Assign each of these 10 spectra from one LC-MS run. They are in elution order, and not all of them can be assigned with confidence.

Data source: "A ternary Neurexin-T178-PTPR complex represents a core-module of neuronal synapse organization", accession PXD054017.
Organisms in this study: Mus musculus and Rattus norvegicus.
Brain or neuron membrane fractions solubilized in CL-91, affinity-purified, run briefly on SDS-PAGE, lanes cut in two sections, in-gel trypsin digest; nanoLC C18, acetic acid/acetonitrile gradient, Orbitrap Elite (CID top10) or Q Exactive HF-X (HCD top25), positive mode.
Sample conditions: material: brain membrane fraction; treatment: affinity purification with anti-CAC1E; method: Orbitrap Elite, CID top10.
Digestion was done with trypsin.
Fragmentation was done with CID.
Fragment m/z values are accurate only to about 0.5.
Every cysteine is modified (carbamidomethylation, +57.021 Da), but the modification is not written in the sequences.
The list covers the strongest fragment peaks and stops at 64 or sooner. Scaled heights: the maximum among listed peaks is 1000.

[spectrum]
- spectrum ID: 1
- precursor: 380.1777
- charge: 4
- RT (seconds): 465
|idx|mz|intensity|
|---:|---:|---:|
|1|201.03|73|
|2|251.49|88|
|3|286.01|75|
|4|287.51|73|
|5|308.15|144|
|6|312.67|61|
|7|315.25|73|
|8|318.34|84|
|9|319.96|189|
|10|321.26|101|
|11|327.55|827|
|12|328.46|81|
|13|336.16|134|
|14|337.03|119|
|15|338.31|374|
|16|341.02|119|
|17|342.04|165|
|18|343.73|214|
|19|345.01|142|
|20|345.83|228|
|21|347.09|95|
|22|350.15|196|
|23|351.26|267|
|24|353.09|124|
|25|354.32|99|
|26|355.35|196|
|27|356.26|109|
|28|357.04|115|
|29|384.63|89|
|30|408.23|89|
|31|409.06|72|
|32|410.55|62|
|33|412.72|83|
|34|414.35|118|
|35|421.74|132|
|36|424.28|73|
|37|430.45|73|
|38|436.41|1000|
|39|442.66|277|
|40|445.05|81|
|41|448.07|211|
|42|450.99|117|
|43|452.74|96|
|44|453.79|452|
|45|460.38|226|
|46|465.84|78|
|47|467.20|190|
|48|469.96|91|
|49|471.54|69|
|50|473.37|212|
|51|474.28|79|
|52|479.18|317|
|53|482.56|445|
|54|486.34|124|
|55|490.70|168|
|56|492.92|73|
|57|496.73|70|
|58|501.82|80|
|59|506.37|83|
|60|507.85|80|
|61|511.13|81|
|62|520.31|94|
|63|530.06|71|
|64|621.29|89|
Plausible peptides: not identified

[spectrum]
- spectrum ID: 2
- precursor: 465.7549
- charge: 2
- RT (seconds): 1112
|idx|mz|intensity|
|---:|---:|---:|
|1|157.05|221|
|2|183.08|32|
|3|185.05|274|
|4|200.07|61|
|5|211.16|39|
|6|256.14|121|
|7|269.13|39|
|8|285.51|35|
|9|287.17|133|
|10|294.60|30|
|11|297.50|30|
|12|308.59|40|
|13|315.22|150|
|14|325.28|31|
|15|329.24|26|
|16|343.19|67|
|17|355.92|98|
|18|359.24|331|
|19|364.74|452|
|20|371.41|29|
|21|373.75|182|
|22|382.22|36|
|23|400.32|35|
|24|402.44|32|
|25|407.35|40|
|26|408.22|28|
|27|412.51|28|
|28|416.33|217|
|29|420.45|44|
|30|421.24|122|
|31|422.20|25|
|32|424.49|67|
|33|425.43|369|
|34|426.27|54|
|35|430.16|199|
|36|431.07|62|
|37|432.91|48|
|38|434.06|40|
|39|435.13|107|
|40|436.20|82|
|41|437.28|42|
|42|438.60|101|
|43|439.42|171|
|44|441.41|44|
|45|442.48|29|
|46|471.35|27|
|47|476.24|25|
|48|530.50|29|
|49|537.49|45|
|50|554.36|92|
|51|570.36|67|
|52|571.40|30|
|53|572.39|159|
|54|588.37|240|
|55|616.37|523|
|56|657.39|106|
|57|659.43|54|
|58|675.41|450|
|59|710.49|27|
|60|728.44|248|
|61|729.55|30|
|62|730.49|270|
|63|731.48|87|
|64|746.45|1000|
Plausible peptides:
#1 ALASQTPSR: probable, 90%
Peaks accounted for: y3 359.24, y5 588.37, y6 675.41, y7 746.45, y7++ 373.75, b2 185.05, b3 256.14, b4 343.19, b5 471.35, b6 572.39, y5-H2O 570.36, y6-H2O 657.39, y7-H2O++ 364.74, b4-H2O 325.28, b6-H2O 554.36, a4 315.22, a2 or y1-H2O 157.05, y7-H2O or a8 728.44

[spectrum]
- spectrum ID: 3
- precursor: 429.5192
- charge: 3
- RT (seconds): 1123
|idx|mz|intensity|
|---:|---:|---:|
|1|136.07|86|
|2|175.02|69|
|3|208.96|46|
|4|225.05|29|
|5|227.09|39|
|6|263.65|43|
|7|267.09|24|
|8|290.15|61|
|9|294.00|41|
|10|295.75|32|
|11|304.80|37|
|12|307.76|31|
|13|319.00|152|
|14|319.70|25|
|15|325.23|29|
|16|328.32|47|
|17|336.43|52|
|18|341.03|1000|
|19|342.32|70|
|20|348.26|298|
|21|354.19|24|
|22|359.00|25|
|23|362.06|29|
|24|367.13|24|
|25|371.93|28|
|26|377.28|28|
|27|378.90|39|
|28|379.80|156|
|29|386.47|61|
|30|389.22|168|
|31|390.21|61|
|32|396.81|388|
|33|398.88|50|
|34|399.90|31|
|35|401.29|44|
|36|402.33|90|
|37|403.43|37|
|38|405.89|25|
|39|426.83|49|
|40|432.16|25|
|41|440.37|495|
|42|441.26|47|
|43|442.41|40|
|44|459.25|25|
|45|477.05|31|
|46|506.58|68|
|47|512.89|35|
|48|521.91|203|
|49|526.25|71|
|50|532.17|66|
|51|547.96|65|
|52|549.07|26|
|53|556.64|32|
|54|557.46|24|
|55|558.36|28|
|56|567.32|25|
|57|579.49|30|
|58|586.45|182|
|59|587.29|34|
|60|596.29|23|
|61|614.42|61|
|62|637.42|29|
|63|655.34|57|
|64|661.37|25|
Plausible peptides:
#1 EDYSHEHVDR: confident, 99%
Peaks accounted for: y1 175.02, y2 290.15, y3 389.22, y4 526.25, y5 655.34, y6++ 396.81, y7++ 440.37, y8++ 521.91, y8+++ 348.26, b2-H2O 227.09, immonium Y 136.07

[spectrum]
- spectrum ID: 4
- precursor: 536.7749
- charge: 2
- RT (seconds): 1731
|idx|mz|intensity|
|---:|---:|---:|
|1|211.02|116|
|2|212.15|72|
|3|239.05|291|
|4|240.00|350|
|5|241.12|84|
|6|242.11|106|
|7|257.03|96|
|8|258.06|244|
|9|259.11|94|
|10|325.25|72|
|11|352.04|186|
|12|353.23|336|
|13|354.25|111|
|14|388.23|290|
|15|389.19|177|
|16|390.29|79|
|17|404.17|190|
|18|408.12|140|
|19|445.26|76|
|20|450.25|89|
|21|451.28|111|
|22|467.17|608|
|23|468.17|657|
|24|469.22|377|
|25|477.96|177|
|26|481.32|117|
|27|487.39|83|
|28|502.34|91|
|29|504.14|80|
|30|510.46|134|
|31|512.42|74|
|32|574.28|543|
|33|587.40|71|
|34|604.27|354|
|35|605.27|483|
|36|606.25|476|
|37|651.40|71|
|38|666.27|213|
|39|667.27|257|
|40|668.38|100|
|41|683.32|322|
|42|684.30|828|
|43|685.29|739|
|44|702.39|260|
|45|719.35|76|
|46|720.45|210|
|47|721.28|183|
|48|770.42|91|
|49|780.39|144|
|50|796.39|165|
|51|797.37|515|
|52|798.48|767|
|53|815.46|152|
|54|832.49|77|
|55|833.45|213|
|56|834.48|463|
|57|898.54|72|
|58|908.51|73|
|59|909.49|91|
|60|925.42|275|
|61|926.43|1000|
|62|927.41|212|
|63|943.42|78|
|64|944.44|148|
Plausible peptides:
#1 QENPQSNKK: probable, 95%
Peaks accounted for: y5 604.27, y7 815.46, y8 944.44, b2 258.06, b6 684.30, b7 798.48, b8 926.43, y5-NH3 587.40, b4-H2O 451.28, b6-H2O 666.27, b6-NH3 667.27, b7-H2O 780.39, b8-H2O 908.51, b8-NH3 909.49, a8 898.54, b6-NH3 isotope 668.38

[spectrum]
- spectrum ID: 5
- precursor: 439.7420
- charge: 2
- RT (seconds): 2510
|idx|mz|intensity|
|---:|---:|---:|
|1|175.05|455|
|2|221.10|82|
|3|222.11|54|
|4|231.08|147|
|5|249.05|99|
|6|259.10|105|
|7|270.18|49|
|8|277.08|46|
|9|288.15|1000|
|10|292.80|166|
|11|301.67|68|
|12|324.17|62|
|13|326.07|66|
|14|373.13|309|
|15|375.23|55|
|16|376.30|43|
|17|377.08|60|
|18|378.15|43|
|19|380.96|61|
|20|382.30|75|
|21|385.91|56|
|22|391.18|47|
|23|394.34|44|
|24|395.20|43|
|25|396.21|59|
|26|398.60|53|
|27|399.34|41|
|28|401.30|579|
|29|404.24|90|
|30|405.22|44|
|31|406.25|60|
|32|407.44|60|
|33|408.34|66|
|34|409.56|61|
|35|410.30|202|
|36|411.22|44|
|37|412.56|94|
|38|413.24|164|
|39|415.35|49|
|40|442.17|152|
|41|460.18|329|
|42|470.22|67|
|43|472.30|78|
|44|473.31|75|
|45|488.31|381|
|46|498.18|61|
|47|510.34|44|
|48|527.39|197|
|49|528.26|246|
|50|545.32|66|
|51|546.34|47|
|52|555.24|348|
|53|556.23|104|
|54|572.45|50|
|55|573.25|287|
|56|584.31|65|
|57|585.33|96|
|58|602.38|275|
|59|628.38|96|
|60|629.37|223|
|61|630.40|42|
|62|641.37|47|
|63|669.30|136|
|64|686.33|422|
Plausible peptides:
#1 EFNSLIR: probable, 95%
Peaks accounted for: y1 175.05, y2 288.15, y3 401.30, y4 488.31, y5 602.38, b2 277.08, b3 391.18, y2-H2O 270.18, y5-H2O 584.31, y5-NH3 585.33, y5-H2O++ 292.80, b2-H2O 259.10, b3-H2O 373.13, b4-H2O 460.18, b5-H2O 573.25, b6-H2O 686.33, a2 249.05

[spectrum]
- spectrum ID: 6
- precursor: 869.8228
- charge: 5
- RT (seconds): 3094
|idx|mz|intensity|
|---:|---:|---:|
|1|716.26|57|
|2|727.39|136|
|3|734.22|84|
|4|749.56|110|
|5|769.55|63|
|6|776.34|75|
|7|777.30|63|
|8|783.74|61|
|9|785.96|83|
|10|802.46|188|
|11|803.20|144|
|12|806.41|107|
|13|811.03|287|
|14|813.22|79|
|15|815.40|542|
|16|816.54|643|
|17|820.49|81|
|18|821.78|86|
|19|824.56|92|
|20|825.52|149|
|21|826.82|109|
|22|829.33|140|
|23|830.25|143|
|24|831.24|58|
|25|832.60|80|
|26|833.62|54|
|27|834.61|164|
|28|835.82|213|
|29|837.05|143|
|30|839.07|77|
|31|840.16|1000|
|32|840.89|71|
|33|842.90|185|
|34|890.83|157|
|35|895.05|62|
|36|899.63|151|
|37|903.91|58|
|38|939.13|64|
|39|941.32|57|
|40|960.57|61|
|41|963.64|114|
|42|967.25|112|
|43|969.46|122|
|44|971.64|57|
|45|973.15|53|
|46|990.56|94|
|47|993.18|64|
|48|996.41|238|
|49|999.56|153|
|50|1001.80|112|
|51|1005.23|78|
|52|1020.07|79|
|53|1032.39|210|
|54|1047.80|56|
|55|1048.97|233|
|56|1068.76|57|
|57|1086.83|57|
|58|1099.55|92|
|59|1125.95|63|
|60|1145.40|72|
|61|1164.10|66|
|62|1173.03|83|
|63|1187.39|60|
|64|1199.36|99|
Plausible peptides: no peptide assigned

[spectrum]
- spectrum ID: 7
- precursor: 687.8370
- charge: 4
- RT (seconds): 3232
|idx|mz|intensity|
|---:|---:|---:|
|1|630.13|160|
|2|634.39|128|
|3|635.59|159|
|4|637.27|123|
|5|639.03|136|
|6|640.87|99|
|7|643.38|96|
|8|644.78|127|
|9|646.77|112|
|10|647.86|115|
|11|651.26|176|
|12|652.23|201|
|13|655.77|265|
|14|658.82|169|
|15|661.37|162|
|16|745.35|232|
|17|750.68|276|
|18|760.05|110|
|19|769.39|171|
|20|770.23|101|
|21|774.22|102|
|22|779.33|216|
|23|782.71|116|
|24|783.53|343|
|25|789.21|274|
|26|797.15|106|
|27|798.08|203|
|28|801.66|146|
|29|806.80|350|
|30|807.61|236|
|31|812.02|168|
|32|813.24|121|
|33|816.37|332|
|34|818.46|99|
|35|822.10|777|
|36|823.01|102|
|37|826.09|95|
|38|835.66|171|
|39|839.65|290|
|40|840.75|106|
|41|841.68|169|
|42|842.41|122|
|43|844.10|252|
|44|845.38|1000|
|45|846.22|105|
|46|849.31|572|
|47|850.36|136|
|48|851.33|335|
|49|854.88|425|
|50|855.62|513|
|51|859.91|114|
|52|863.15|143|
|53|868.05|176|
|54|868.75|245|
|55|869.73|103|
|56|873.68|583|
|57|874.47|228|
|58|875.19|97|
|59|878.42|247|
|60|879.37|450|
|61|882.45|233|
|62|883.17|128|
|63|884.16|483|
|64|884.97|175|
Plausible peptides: no peptide assigned

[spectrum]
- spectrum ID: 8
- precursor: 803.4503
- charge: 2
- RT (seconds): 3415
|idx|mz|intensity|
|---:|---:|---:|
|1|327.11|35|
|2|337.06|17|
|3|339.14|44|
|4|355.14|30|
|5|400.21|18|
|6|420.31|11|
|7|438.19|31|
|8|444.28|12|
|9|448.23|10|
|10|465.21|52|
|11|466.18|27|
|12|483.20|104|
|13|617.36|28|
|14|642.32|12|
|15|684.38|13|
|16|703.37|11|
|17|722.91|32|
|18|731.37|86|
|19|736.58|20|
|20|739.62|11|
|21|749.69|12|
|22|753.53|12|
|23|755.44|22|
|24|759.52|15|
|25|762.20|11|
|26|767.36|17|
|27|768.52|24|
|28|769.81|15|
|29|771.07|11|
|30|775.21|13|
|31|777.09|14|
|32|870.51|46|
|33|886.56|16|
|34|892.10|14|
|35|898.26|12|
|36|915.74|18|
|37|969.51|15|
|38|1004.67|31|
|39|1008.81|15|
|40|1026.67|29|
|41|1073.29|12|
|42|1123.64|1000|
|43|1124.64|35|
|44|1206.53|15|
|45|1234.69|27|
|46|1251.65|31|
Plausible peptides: unidentified

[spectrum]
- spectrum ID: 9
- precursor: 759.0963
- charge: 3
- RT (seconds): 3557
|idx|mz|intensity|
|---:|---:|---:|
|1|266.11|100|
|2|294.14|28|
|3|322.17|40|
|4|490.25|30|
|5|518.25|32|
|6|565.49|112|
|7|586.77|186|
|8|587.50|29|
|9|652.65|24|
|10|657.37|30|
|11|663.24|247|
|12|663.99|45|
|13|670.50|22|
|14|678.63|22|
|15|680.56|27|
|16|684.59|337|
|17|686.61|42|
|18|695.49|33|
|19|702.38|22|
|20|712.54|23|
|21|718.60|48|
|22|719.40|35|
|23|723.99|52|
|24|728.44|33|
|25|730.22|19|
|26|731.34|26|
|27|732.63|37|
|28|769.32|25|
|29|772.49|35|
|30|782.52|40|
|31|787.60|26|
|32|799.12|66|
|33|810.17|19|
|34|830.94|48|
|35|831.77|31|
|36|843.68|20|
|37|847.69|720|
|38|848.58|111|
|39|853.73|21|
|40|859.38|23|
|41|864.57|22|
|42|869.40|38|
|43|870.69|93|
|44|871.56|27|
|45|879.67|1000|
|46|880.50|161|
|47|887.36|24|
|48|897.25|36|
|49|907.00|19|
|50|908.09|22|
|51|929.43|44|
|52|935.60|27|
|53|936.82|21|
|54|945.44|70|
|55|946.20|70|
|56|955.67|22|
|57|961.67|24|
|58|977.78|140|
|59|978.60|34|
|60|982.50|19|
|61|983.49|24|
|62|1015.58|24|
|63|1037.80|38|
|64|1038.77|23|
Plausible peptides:
#1 [-17.0265]-QLPPVPPKPRPLLSYSSLM[+15.9949]R: probable, 90%
Peaks accounted for: y6 772.49, y7 859.38, y12++ 718.60, y13++ 782.52, y14++ 830.94, y15++ 879.67, y18+++ 684.59, b5 518.25, b7 712.54, y15-H2O++ 870.69, a3 294.14, y15+++ or b11-H2O++ 586.77, y17++ or b18++ 977.78

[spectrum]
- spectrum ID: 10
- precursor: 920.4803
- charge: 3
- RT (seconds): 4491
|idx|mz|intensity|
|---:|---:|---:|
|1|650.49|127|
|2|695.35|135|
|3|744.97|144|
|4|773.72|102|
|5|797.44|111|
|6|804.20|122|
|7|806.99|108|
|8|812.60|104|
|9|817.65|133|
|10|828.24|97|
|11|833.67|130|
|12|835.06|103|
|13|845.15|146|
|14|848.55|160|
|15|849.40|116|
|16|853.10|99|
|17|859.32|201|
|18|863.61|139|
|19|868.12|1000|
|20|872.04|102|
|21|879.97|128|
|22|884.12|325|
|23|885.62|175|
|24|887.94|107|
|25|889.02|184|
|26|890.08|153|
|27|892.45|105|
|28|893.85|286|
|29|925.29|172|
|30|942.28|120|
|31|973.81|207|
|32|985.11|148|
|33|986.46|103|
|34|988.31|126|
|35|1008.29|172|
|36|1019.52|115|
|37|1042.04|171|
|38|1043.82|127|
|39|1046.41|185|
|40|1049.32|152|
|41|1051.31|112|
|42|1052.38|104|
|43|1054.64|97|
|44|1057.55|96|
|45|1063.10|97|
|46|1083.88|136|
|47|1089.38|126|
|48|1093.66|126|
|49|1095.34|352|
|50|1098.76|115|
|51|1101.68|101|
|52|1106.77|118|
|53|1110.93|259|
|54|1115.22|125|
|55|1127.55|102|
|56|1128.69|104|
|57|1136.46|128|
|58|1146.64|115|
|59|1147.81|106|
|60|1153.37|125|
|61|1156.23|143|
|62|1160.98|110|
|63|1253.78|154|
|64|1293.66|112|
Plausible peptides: none found